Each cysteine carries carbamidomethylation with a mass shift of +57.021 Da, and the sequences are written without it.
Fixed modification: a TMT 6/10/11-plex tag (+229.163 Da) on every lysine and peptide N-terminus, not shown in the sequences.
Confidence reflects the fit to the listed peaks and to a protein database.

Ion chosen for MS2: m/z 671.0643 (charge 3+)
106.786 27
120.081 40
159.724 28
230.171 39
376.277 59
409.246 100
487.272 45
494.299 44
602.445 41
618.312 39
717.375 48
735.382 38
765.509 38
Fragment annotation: 376.277 is y1 | 602.445 is y3 | 765.509 is y4 | 409.246 is b3²⁺ | 494.299 is b5²⁺ | 230.171 is tag ion
Suggested sequence: KDDAVMQYLLK, probability 99%
Mods: only the fixed ones | Chemical formula: C83[13C]12H158N17[15N]3O24S | Mass error: -4.0 ppm | Matched intensity: 55% | Cleavages seen: 5 of 10 | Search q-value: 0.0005 | Protein: Catechol O-methyltransferase domain-containing protein 1 isoform X1 (LOC101884692, A0AC58GZK0) | Location: 44-54 | Organism: Danio rerio | Observed mass: 2010.171 Da

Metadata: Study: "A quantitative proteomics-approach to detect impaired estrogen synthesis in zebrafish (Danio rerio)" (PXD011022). The sample under study is from Danio rerio. Experimental condition: material: testis; time: 21 days exposure. Cleavage enzyme: trypsin. Data were collected on Q Exactive.